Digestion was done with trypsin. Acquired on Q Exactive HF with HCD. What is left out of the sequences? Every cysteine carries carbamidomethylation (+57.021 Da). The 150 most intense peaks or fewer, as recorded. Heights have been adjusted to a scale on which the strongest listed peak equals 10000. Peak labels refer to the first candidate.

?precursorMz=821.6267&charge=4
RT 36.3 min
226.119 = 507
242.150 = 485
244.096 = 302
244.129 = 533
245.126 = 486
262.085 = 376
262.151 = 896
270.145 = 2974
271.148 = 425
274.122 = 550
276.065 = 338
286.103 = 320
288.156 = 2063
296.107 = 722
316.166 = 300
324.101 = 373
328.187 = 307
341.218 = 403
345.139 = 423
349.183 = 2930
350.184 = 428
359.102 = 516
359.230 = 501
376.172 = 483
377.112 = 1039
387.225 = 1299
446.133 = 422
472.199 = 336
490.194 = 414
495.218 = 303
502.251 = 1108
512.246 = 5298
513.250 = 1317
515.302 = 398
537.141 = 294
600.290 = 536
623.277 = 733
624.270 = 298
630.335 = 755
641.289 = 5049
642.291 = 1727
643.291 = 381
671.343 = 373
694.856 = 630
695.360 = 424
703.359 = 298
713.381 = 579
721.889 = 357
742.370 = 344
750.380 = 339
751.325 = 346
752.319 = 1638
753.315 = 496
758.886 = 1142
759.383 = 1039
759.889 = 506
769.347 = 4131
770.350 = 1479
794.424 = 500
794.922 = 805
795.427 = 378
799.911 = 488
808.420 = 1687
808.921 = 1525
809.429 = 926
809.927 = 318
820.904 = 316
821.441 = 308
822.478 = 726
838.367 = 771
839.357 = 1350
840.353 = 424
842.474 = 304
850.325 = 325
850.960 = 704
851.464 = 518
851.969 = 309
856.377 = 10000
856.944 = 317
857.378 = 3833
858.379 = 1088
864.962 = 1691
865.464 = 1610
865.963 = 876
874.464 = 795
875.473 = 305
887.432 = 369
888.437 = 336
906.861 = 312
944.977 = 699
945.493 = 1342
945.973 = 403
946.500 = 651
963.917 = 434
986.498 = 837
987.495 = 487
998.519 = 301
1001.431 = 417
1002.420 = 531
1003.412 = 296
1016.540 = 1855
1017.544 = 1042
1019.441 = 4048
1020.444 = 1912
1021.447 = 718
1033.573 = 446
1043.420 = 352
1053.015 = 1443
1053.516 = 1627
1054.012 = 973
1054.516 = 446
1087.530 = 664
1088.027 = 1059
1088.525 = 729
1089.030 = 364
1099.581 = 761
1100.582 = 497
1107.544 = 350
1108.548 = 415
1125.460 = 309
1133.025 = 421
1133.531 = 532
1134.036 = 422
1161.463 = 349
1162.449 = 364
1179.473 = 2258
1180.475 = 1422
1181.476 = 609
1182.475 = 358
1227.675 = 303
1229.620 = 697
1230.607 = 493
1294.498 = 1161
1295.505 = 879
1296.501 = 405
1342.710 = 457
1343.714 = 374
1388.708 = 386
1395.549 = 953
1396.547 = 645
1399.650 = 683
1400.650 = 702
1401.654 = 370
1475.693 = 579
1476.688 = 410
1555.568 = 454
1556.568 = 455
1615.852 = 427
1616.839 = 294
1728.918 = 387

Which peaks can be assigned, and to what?
856.377 y(7)
512.246 y(4)
641.289 y(5)
769.347 y(6)
1019.441 y(8)
857.378 y(7) iso1
270.145 b(3)-18
349.183 y(3)
1179.473 y(9)
288.156 b(3)
1020.444 y(8) iso1
1016.540 b(10)
642.291 y(5) iso1
864.962 b(16)^2
808.420 b(15)^2
752.319 y(6)-17
1053.516 b(19)^2 iso1
865.464 b(16)^2 iso1
808.921 b(15)^2 iso1
770.350 y(6) iso1
1053.015 b(19)^2
1180.475 y(9) iso1
839.357 y(7)-17
513.250 y(4) iso1
387.225 b(4)
1294.498 y(10)
758.886 b(14)^2
502.251 b(5)
858.379 y(7) iso2
1017.544 b(10) iso1
759.383 b(14)^2 iso1
377.112 internal-CTD
1054.012 b(19)^2 iso2
1395.549 y(11)
809.429 b(15)^2 iso2
262.151 y(2)
1295.505 y(10) iso1
865.963 b(16)^2 iso2
986.498 b(18)-18^2
874.464 b(8)
838.367 y(7)-18
623.277 y(5)-18
296.107 internal-CY-28
1021.447 y(8) iso2
944.977 b(17)^2
1396.547 y(11) iso1
694.856 b(13)^2
1181.476 y(9) iso2
274.122 internal-LC
244.129 internal-DK
1133.531 b(20)^2 iso1
1002.420 y(8)-17
359.102 internal-CTD-18
759.889 b(14)^2 iso2
359.230 a(4)
799.911 b(15)-17^2
245.126 y(2)-17
376.172 y(6)-18^2
1556.568 y(12) iso1
1555.568 y(12)
1054.516 b(19)^2 iso3
350.184 y(3) iso1
271.148 b(3)-18 iso1
695.360 b(13)^2 iso1
345.139 internal-SQE
1134.036 b(20)^2 iso2
1133.025 b(20)^2
1001.431 y(8)-18
490.194 internal-LCTD
1296.501 y(10) iso2
341.218 internal-QVL
1728.918 b(16)
1388.708 b(13)
643.291 y(5) iso2
262.085 internal-CT
324.101 internal-CY
1162.449 y(9)-17
1182.475 y(9) iso3
1161.463 y(9)-18
276.065 internal-DC
809.927 b(15)^2 iso3
328.187 internal-LVD
875.473 b(8) iso1
495.218 y(4)-17
316.166 internal-PFA
537.141 internal-CTDC

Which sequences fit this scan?
SSLVDKPFAAKEDQVLCTDCYSQEYSSR
Reliability: confident, 99%
Other possibilities: nothing close